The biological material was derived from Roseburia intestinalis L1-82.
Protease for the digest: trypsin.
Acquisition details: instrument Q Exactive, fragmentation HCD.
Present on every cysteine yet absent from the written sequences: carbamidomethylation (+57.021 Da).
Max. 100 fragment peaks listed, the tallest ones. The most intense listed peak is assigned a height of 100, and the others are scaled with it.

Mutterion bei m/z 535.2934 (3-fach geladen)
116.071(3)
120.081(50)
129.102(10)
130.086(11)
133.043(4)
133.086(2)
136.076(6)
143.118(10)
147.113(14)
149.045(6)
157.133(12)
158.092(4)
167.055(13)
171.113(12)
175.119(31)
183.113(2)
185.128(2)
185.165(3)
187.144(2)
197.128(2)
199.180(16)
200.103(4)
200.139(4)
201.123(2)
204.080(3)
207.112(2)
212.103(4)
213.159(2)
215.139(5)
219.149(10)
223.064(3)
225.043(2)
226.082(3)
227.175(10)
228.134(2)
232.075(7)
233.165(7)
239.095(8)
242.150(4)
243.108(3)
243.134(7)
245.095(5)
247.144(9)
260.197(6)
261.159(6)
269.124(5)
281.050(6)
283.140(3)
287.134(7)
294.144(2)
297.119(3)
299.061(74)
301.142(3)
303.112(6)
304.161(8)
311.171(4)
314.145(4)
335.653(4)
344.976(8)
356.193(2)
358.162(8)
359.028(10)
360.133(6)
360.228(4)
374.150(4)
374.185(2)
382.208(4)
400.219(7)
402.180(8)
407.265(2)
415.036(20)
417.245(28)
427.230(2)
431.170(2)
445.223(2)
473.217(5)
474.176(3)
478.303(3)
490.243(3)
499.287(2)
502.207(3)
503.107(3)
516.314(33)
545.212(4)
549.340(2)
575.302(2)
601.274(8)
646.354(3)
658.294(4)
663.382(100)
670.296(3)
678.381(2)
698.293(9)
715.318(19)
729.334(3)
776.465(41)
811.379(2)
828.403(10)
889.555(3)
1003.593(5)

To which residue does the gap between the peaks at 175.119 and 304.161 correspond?
Delta = 129.042; match: glutamate (E) (residue mass 129.043).

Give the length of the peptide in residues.
The peptide is 14 residues long.

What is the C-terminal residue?
Arginine (R).

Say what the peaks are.
175.119 [y1 +R] | 304.161 [y2 +E] | 417.245 [y3 +L] | 516.314 [y4 +V] | 663.382 [y5 +F] | 776.465 [y6 +L] | 889.555 [y7 +L] | 1003.593 [y8 +N] | 171.113 [b2 +VA] | 242.150 [b3 +A] | 402.180 [b4 +C] | 473.217 [b5 +A] | 601.274 [b6 +Q] | 715.318 [b7 +N] | 828.403 [b8 +L] | 158.092 [y1-NH3] | 287.134 [y2-NH3] | 400.219 [y3-NH3] | 499.287 [y4-NH3] | 646.354 [y5-NH3] | 698.293 [b7-NH3] | 811.379 [b8-NH3] | 143.118 [a2] | 374.185 [a4] | 445.223 [a5] | 185.165 [internal VL-CO] | 199.180 [internal LL-CO] | 200.103 [internal AQ] | 200.139 [internal NL-CO] | 204.080 [internal AC-CO] | 213.159 [internal VL] | 215.139 [internal LE-CO] | 219.149 [internal FV-CO] | 227.175 [internal LL] | 228.134 [internal NL] | 232.075 [internal AC] | 233.165 [internal LF-CO] | 243.108 [internal QN] | 243.134 [internal LE] | 247.144 [internal FV] | 261.159 [internal LF] | 303.112 [internal AAC] | 314.145 [internal AQN] | 356.193 [internal QNL] | 360.133 [internal CAQ] | 360.228 [internal LFV] | 374.150 [internal AACA] | 427.230 [internal AQNL] | 431.170 [internal ACAQ] | 474.176 [internal CAQN] | 120.081 [imm F] | 133.043 [imm C(cam)]

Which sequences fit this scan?
1. VAACAQNLLFVLER (99%)

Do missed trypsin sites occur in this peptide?
It has none.

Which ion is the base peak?
At m/z 663.382: y5, corresponding to the last 5 residues (FVLER), charge 1+.

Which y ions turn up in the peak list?
y1, y2, y3, y4, y5, y6, y7 and y8.